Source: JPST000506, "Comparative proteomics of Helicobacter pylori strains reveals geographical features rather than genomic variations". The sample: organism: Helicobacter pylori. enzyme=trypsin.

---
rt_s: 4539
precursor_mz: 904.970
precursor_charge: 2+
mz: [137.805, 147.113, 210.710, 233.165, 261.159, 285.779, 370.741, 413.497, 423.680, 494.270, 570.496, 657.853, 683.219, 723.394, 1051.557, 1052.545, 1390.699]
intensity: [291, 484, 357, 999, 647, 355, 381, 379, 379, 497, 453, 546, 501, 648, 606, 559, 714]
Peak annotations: 147.113 (y1), 233.165 (a2), 261.159 (b2), 1051.557 (y8), 1390.699 (y12)
Candidates:
#1 FLSAGPNATNLYYHLK (confidence 90%)
Modified residues: none
Chemical formula: C85H125N21O23
Explained intensity: 39%
Bond coverage: 4 of 15
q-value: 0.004
Observed mass: 1807.925 Da